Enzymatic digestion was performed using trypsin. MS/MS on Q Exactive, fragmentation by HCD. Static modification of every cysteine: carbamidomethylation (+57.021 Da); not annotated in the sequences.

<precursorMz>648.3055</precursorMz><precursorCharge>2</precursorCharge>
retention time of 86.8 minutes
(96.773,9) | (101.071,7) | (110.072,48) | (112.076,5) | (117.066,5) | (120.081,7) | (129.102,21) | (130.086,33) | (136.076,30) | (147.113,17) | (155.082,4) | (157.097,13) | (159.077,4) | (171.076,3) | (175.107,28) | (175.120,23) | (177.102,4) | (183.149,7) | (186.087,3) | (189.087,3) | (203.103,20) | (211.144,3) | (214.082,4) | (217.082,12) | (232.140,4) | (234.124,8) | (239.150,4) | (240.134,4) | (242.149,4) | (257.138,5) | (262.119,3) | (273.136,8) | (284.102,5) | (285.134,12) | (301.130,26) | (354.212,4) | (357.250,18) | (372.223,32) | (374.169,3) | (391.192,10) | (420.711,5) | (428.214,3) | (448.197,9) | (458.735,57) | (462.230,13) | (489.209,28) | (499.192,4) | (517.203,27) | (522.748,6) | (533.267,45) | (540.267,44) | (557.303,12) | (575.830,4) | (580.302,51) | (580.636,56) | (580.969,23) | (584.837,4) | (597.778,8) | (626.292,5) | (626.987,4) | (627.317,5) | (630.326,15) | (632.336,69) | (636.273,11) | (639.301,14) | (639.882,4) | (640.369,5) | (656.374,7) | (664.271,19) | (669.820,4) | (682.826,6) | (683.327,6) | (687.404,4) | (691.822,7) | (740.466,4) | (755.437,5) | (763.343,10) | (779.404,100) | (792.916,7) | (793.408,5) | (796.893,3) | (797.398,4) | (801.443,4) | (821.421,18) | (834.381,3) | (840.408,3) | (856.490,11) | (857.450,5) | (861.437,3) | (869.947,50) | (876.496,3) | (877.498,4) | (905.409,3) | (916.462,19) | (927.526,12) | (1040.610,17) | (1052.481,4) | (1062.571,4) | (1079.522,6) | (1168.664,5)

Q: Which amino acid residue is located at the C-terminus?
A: It is arginine (R).

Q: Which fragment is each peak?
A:
* 110.072 = immonium H
* 120.081 = immonium F
* 136.076 = immonium Y
* 159.077 = internal AS
* 175.120 = y1
* 189.087 = a2
* 217.082 = b2
* 242.149 = internal VAA
* 257.138 = internal HF-CO
* 273.136 = internal YH-CO
* 285.134 = internal HF
* 301.130 = internal YH
* 374.169 = y3-NH3
* 391.192 = y3
* 448.197 = internal YHF
* 458.735 = y8++
* 462.230 = y4
* 489.209 = a4
* 499.192 = b4-H2O
* 517.203 = b4
* 533.267 = y5
* 540.267 = y9++
* 597.778 = y10++
* 632.336 = y6
* 636.273 = a5
* 639.301 = precursor-H2O++
* 664.271 = b5
* 763.343 = b6
* 779.404 = y7
* 834.381 = b7
* 905.409 = b8
* 916.462 = y8
* 1079.522 = y9

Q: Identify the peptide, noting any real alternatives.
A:
1. TDYHFVAASER	very strong, 99%
Looks chimeric with: KQLATVVPVEGR (2+), giving y2 232.140, y5 557.303, y6 656.374, b7 740.466, y7 755.437, y8 856.490, y9 927.526, y10 1040.610, y11 1168.664